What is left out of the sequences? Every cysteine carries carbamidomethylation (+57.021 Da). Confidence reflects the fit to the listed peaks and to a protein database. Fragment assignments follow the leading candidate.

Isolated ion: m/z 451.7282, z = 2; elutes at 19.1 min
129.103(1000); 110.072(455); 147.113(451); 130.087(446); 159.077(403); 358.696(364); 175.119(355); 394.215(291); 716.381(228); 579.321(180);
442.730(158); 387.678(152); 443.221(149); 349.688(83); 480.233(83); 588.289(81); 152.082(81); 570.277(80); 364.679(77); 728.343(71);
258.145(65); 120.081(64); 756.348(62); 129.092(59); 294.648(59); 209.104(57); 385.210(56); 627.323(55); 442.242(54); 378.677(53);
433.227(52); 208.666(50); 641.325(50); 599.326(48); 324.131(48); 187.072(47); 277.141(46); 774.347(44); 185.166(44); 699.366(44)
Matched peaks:
  147.113 y1
  579.321 y4
  716.381 y5
  358.696 y5++
  394.215 y6++
  187.072 b2
  324.131 b3
  480.233 b4
  756.348 b6
  378.677 b6++
  129.103 y1-H2O
  130.087 y1-NH3
  258.145 y2-H2O
  349.688 y5-H2O++
  385.210 y6-H2O++
  159.077 a2
  209.104 internal-AH
  570.277 internal-HRFE
  110.072 immonium H
  120.081 immonium F
Likeliest peptide: DAHRFEK
Estimated confidence: 99%
Modifications: none | Error: +1.4 ppm | Cleavages seen: 5 of 6 | From protein: Ras-related GTP-binding protein B (RRAGB, Q5VZM2) | Order not fixed by the main ion series: F5-E6

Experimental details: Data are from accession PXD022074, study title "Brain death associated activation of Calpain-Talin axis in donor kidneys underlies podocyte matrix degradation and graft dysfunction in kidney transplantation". The sample was prepared from Homo sapiens. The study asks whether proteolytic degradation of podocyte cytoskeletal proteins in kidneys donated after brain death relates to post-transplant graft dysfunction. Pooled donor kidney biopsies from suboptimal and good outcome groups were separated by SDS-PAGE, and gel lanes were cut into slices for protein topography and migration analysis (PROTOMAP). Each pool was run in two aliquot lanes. Digestion was done with trypsin. Acquisition instrument: Q Exactive HF.